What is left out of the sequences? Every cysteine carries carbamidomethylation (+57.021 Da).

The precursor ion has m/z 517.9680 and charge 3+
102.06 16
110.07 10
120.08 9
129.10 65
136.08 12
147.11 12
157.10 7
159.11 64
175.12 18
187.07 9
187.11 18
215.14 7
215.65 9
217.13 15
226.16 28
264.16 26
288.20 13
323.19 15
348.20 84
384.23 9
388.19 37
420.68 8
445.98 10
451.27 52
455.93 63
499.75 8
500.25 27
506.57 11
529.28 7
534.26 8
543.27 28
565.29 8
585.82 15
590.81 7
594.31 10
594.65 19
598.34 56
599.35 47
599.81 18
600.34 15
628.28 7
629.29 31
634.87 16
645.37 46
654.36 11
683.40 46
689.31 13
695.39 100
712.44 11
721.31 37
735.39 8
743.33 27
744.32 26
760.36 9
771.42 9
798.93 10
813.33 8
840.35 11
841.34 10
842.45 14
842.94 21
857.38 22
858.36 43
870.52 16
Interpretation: SVPGSGNLKIPNLQK
Match confidence: likely
Peak assignments: 129.10 = y1-H2O; 147.11 = y1; 159.11 = a2; 187.11 = b2; 455.93 = y13+++; 599.35 = y5; 634.87 = y12++; 683.40 = y13++; 712.44 = y6

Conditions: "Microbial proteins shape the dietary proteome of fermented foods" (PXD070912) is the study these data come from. Recorded for this sample: material: tempeh; extract: SDS lysate, S-Trap tryptic peptides. Cleavage enzyme: trypsin. Fragmentation by HCD; spectra measured on Orbitrap Exploris 480.